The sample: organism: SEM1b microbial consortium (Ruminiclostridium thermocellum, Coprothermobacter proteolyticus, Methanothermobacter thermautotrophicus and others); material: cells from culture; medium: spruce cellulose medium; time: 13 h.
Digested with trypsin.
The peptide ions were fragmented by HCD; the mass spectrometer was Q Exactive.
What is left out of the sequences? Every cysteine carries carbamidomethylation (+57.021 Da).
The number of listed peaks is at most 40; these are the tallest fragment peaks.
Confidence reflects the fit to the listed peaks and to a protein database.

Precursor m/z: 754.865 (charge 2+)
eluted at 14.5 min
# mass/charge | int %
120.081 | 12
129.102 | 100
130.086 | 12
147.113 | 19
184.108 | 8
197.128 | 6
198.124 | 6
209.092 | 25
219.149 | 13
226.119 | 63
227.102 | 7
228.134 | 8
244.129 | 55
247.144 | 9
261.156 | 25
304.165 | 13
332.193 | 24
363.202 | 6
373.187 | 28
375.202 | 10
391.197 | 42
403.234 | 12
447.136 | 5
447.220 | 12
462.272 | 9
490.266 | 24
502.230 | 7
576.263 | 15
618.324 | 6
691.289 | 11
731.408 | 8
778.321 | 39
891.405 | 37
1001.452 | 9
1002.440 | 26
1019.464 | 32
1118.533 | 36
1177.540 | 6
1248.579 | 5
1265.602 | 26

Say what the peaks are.
129.10: y1-H2O+, 226.12: b2-H2O+, 244.13: b2+, 391.20: b3+, 778.32: y7+, 891.41: y8+, 1118.53: y10+, 1019.46: y9+, 373.19: b3-H2O+, 1265.60: y11+, 1002.44: y9-NH3+, 261.16: y2+, 332.19: y3+, 490.27: b4+, 147.11: y1+, 576.26: y5+, 219.15: FV-CO internal, 447.22: y4+, 120.08: imm F, 130.09: y1-NH3+, 691.29: y6+, 375.20: FVQ internal, 462.27: a4+, 1001.45: y9-H2O+, 247.14: FV internal, 731.41: b6+, 228.13: VQ internal, 227.10: b2-NH3+, 363.20: a3+, 618.32: b5+, 1177.54: b10+, 447.14: SDED internal, 1248.58: b11+

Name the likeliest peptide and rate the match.
DKFVQLSDEDANK (prob. 99%)